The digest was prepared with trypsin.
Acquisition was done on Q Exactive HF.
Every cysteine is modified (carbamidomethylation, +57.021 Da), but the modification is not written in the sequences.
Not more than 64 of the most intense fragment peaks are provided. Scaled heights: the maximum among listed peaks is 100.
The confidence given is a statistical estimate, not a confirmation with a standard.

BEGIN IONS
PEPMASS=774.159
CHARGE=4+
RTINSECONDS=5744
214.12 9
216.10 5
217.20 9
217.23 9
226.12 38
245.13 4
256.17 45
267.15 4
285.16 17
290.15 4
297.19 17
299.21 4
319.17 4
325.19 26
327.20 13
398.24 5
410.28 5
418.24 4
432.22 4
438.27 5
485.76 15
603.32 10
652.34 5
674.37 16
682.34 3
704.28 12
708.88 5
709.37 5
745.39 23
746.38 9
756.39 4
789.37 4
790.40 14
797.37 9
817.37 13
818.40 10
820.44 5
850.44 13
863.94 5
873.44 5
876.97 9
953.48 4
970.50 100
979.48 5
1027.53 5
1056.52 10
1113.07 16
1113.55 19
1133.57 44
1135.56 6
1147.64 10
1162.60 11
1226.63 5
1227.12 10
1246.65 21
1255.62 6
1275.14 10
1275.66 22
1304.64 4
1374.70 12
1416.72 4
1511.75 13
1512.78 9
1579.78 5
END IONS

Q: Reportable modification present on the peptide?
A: The answer is no.

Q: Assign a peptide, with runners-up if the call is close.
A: {"AAIAAFPGAVLEDDIKHQIYPQAANAVGSR": "confident"}

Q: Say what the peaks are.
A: internal PQ (226.12); y2-NH3 (245.13); b3 (256.17); internal NAV (285.16); internal AAF (290.15); a4 (299.21); y3 (319.17); internal PGAV (325.19); b4 (327.20); b5 (398.24); y4 (418.24); internal PGAVL (438.27); y10²⁺ (485.76); y6 (603.32); y7 (674.37); y8 (745.39); y14²⁺ (756.39); y15²⁺ (820.44); y24³⁺ (850.44); y9 (873.44); y16²⁺ (876.97); y10-NH3 (953.48); y10 (970.50); y19²⁺ (1056.52); y20²⁺ (1113.07); y11 (1133.57); y21²⁺ (1162.60); b13 (1226.63); y12 (1246.65); y24²⁺ (1275.14); y13 (1374.70); b28²⁺ (1416.72); y14 (1511.75)

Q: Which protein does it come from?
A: Aspartate-semialdehyde dehydrogenase (asd, P10539), residues 271 to 300.

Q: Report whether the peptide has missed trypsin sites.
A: 1 altogether: after K16.

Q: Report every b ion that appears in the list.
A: b3, b4, b5, b13 and b28.

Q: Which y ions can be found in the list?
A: y3, y4, y6, y7, y8, y9, y10, y11, y12, y13, y14, y15, y16, y19, y20, y21 and y24.